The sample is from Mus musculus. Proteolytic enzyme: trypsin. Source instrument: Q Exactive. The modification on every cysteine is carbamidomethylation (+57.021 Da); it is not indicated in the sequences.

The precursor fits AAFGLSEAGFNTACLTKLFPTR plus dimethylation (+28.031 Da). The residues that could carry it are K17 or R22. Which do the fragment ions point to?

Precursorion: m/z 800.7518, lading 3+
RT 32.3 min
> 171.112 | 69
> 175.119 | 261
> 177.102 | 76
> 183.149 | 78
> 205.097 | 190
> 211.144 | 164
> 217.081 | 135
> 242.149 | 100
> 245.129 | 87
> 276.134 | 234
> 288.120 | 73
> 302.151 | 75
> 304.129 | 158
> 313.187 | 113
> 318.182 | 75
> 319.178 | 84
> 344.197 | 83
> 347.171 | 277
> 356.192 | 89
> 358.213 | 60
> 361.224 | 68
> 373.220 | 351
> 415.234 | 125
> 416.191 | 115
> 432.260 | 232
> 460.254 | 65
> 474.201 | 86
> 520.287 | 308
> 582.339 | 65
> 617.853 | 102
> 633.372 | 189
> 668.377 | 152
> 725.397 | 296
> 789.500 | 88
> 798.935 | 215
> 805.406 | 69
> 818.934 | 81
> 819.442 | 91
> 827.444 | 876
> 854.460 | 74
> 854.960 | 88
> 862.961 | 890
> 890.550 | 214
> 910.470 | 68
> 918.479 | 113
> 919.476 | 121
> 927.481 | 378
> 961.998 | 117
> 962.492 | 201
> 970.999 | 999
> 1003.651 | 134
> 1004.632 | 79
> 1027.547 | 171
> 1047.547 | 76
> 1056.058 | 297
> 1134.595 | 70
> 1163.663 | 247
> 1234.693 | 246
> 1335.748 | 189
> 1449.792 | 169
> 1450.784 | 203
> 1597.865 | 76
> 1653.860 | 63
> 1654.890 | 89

It sits on K17: AAFGLSEAGFNTACLTK(me2)LFPTR. For y1 at 175.119, y3 at 373.220 and y4 at 520.287, K17 gives a match and placement on R22 gives none.

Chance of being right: 0.90
Assignments:
* 171.112 = int(GL)
* 175.119 = y1
* 177.102 = int(FG-CO)
* 205.097 = int(FG)
* 217.081 = int(SE)
* 245.129 = int(FP)
* 276.134 = int(AFG)
* 288.120 = int(SEA)
* 318.182 = int(FGL)
* 319.178 = a4
* 347.171 = b4
* 356.192 = y3-NH3
* 358.213 = int(LFP)
* 373.220 = y3
* 432.260 = a5
* 460.254 = b5
* 520.287 = y4
* 582.339 = y9 2+
* 617.853 = y10 2+
* 633.372 = y5
* 668.377 = y11 2+
* 725.397 = y12 2+
* 789.500 = y6
* 798.935 = y13 2+
* 818.934 = y14-NH3 2+
* 819.442 = y14-NH3 2+ M+1
* 827.444 = y14 2+
* 862.961 = y15 2+
* 890.550 = y7
* 918.479 = y16-H2O 2+
* 927.481 = y16 2+
* 961.998 = y17-H2O 2+
* 962.492 = y17-NH3 2+
* 970.999 = y17 2+
* 1027.547 = y18 2+
* 1047.547 = y19-NH3 2+
* 1056.058 = y19 2+
* 1163.663 = y9
* 1234.693 = y10
* 1335.748 = y11
* 1449.792 = y12
* 1450.784 = y12 M+1